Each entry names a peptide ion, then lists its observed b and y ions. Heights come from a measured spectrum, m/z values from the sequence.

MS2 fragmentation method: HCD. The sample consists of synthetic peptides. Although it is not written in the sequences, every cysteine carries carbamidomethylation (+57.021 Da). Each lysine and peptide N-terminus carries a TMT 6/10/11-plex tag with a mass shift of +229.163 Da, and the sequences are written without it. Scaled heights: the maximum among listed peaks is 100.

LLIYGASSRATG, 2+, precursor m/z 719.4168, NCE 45
177.087 7 y2
248.124 1 y3
343.254 100 b1
404.225 5 y4
456.338 76 b2
491.257 5 y5
569.422 39 b3
578.289 4 y6
649.326 3 y7
706.348 8 y8
732.486 9 b4
789.507 16 b5
860.544 6 b6
869.411 10 y9
947.576 2 b7
982.495 6 y10
1034.608 1 b8
1095.579 7 y11

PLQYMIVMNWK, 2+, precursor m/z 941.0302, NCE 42
327.223 11 b1
376.276 55 y1
440.307 62 b2
562.355 34 y2
568.366 100 b3
676.398 22 y3
731.429 77 b4
807.438 21 y4
862.469 69 b5
906.507 13 y5
975.553 31 b6
1074.622 14 b7

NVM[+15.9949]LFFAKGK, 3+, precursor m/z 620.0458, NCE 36
344.213 100 b1
376.276 31 y1
395.781 26 y3++
431.300 40 y4++
433.297 81 y2
443.282 75 b2
504.834 44 y5++
578.368 48 y6++
590.317 22 b3
634.910 45 y7++
703.401 18 b4
708.428 16 y8++
713.420 8 b8++
741.931 8 b9++
757.962 8 y9++
790.555 25 y3
861.592 33 y4
1008.661 32 y5
1068.575 4 b7
1155.729 20 y6
1268.813 9 y7
1482.854 27 b9

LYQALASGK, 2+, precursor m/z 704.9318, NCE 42
343.254 100 b1
376.276 20 y1
433.297 32 y2
506.318 52 b2
520.329 46 y3
591.366 48 y4
634.376 65 b3
704.450 25 y5
705.413 86 b4
775.488 24 y6
818.497 25 b5
889.534 13 b6
903.546 8 y7
976.567 4 b7
1033.588 2 b8
1066.609 10 y8

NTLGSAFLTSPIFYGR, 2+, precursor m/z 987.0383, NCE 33
175.119 33 y1
232.140 17 y2
344.213 92 b1
395.204 21 y3
445.261 100 b2
542.272 20 y4
558.345 81 b3
615.366 41 b4
702.398 39 b5
752.409 46 y6
773.435 59 b6
839.441 38 y7
920.504 58 b7
940.489 40 y8
1033.588 45 b8
1053.573 28 y9
1134.636 28 b9
1200.641 28 y10
1221.668 26 b10
1271.678 19 y11
1358.710 16 y12
1415.732 52 y13
1431.804 6 b12
1528.816 20 y14
1629.864 16 y15

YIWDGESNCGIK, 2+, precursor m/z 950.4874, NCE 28
376.276 82 y1
393.234 88 b1
489.360 10 y2
506.318 67 b2
546.381 21 y3
692.397 25 b3
706.412 20 y4
807.424 100 b4
820.455 10 y5
864.445 7 b5
907.487 34 y6
993.488 21 b6
1036.529 7 y7
1080.520 6 b7
1093.551 91 y8
1194.563 9 b8
1208.578 38 y9
1354.594 5 b9
1394.657 48 y10
1411.615 12 b10
1507.741 20 y11
1524.699 12 b11